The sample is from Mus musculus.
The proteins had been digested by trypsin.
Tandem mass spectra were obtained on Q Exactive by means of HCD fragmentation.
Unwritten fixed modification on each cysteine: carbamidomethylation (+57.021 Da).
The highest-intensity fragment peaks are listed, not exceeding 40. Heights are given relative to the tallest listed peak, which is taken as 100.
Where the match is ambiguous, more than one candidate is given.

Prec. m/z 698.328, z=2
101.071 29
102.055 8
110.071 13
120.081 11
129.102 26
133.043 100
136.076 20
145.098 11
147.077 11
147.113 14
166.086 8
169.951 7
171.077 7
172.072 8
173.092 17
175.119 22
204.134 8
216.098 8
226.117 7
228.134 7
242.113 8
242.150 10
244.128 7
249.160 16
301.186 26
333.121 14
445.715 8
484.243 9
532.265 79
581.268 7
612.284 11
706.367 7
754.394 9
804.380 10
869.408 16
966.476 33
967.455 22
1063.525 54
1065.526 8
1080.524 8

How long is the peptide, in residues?
12 residues in total.

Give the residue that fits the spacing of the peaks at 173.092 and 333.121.
The peaks are 160.029 apart, matching cysteine (C) with carbamidomethylation with residue mass 160.031.

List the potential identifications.
TACPPDYTLAMR (0.99)

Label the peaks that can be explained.
133.043 -> imm C(cam), 136.076 -> imm Y, 145.098 -> a2, 173.092 -> b2, 175.119 -> y1, 333.121 -> b3, 532.265 -> y9++, 612.284 -> y10++, 754.394 -> y6, 869.408 -> y7, 966.476 -> y8, 1063.525 -> y9

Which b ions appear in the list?
b2 and b3.